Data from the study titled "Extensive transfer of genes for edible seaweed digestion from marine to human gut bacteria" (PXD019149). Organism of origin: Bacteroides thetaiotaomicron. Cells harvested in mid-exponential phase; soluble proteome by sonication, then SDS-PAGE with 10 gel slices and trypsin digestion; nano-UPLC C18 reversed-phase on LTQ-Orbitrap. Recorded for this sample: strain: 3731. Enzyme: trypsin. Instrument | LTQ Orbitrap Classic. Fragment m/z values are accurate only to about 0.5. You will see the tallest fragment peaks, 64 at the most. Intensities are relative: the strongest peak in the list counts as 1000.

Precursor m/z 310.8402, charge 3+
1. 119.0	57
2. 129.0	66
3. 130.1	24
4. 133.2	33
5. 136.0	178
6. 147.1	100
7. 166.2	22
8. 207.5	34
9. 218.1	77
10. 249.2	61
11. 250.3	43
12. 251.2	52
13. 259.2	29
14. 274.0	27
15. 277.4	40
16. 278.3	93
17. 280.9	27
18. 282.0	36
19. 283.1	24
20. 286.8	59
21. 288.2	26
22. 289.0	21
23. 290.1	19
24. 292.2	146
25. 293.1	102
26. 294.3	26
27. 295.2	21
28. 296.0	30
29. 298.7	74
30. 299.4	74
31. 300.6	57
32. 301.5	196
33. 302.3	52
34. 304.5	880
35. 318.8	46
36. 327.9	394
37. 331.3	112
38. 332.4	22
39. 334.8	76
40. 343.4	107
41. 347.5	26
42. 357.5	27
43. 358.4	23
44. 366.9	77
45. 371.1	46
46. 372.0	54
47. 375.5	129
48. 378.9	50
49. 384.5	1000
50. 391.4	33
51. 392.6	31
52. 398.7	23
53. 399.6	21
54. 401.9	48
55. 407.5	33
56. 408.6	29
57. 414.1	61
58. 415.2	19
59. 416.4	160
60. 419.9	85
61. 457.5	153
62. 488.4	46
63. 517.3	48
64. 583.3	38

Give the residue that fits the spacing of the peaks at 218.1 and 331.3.
The two peaks differ by 113.2; this matches leucine or isoleucine (L/I), residue mass 113.1.

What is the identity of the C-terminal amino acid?
K, lysine.

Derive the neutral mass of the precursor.
929.499 Da, which is the difference m/z − 1.00728 multiplied by 3.

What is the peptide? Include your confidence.
YIHGEIAK (confidence 0.95)

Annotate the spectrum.
y7++: 384.5
y6++: 327.9
immonium Y: 136.0
y3: 331.3
y1: 147.1
y2: 218.1
b3: 414.1
y5: 517.3
b3 isotope: 415.2

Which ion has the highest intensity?
The annotation at m/z 384.5 is y7++, which stands for the last 7 residues (IHGEIAK), charge 2+.

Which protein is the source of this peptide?
Glutamate decarboxylase (KQP59_06505, A0AA46UEJ4), residues 350 to 357 (not unique: other genes encoding it, 5).

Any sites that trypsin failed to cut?
None present.